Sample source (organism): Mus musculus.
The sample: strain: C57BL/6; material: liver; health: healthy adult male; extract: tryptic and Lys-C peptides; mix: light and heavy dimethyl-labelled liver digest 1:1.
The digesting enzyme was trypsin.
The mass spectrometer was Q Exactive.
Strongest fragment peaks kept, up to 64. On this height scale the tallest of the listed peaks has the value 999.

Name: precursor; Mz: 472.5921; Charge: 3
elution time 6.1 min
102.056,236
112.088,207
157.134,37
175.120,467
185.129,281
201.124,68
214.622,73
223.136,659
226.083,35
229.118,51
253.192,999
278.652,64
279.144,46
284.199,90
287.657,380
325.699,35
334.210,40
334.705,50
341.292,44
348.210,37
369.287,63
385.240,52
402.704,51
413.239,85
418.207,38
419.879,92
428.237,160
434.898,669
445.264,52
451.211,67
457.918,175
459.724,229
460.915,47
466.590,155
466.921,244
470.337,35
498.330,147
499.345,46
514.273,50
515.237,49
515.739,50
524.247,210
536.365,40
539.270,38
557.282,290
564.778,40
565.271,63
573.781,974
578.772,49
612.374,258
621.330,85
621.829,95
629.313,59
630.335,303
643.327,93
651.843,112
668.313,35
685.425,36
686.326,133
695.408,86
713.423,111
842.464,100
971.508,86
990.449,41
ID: IK(me2)VENTEENRR 90%
Mods: dimethylation on K2; Molecular formula: C58H102N20O21; Cleavages seen: 9 of 10; From protein: Fructose-bisphosphate aldolase B (Aldob, Q91Y97); Protein's organism: Mus musculus; Order not fixed by the main ion series: N9-R10
Labelled peaks:
102.056 imm E
112.088 imm R-NH3
175.120 y1
201.124 VE-CO internal
214.622 y3-NH3++
223.136 y3++
229.118 VE internal
253.192 b2-NH3
278.652 y4-H2O++
279.144 y4-NH3++
287.657 y4++
341.292 a3
348.210 b6-H2O++
369.287 b3
402.704 y6++
428.237 y3-NH3
434.898 y10+++
445.264 y3
451.211 y7-NH3++
459.724 y7++
466.590 prec-H2O+++
466.921 prec-NH3+++
470.337 a4
498.330 b4
515.237 y8-H2O++
515.739 y8-H2O++ M+1
524.247 y8++
557.282 y4-NH3
564.778 y9-H2O++
565.271 y9-NH3++
573.781 y9++
612.374 b5
621.330 b10++
621.829 b10++ M+1
643.327 y10-NH3++
651.843 y10++
685.425 a6
686.326 y5-NH3
695.408 b6-H2O
713.423 b6
842.464 b7
971.508 b8